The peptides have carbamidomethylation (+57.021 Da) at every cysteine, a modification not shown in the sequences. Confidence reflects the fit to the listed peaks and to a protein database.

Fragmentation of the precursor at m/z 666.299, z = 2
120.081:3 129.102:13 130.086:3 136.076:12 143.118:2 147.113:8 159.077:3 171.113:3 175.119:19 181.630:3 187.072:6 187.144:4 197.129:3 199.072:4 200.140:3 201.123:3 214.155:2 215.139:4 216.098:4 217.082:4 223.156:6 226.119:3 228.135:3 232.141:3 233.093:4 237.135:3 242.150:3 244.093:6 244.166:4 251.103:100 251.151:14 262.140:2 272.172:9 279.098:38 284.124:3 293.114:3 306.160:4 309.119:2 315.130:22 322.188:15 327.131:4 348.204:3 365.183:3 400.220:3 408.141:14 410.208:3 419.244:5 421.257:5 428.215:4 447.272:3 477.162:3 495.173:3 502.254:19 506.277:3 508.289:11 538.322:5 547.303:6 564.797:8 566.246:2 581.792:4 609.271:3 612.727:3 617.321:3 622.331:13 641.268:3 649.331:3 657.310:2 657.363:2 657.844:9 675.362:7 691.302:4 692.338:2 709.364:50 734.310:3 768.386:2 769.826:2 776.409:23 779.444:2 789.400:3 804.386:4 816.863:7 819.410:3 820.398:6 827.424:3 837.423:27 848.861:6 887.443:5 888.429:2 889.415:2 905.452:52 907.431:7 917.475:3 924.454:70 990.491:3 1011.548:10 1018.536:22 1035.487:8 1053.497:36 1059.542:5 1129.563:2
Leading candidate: DYESQSNSVFR, secure
Mods: none; Calculated mass: 1330.5790 Da; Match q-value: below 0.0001; Measured neutral mass: 1330.583 Da
Labelled peaks: y1 at 175.119 | y2 at 322.188 | y3 at 421.257 | y4 at 508.289 | y5 at 622.331 | y6 at 709.364 | y7 at 837.423 | y8 at 924.454 | y9 at 1053.497 | b2 at 279.098 | b3 at 408.141 | b4 at 495.173 | y6-NH3 at 692.338 | y7-H2O at 819.410 | y7-NH3 at 820.398 | y7-H2O²⁺ at 410.208 | y8-NH3 at 907.431 | y9-H2O at 1035.487 | b4-H2O at 477.162 | a2 at 251.103 | ES-H2O internal at 199.072 | SQ internal at 216.098 | ES internal at 217.082 | YE internal at 293.114 | immonium F at 120.081 | immonium Y at 136.076
Probably co-isolated: ADQIETQQLMR/2 at m/z 666.83, with b2 at 187.072 | y2 at 306.160 | b3 at 315.130 | y3 at 419.244 | b4 at 428.215 | y4 at 547.303 | y5 at 675.362 | y6 at 776.409 | y7 at 905.452 | y8 at 1018.536

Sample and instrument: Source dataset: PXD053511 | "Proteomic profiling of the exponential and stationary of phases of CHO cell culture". The biological material was derived from Cricetulus griseus. The sample: strain: CHO-K1GS (non-antibody producing); material: cell pellet; medium: CD FortiCHO with 4 mM L-glutamine; treatment: cycloheximide before harvest; dose: 100 µg/ml for 5 min; time: 96 h (exponential phase). Proteins were digested with trypsin. Instrument: Orbitrap Eclipse (fragmentation by HCD).